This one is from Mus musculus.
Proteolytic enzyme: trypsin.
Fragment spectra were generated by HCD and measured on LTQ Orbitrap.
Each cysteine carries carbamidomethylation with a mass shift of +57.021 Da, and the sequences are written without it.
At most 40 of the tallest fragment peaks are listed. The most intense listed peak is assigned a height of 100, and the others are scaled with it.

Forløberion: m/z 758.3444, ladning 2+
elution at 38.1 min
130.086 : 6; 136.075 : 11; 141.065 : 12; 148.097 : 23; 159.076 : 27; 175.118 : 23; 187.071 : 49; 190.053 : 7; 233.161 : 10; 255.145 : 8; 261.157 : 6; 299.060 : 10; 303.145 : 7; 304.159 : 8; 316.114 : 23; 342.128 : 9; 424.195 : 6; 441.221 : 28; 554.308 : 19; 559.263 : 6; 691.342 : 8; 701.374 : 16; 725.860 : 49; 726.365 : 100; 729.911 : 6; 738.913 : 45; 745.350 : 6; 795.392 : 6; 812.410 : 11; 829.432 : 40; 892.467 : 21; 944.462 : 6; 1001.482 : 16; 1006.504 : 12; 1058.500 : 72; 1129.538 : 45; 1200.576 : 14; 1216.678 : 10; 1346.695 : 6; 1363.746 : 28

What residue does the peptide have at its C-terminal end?
The residue is arginine (R).

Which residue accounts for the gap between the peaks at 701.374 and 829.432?
The distance between the peaks is 128.058, which fits the residue mass of glutamine (Q), 128.059.

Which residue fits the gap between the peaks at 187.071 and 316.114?
For a gap of 129.043, the match is glutamate (E), with residue mass 129.043.

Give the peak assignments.
175.118 -> y1 +R, 304.159 -> y2 +E, 441.221 -> y3 +H, 554.308 -> y4 +I, 701.374 -> y5 +F, 829.432 -> y6 +Q, 944.462 -> y7 +D, 1001.482 -> y8 +G, 1058.500 -> y9 +G, 1129.538 -> y10 +A, 1200.576 -> y11 +A, 187.071 -> b2 +GE, 316.114 -> b3 +E, 424.195 -> y3-17, 812.410 -> y6-17, 159.076 -> a2

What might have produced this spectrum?
- GEEAAGGDQFIHER (very strong, 99%)

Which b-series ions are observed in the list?
b2 and b3.

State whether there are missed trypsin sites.
Count: 0.

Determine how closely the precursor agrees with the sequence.
Expected m/z 758.3448; deviation -0.5 ppm.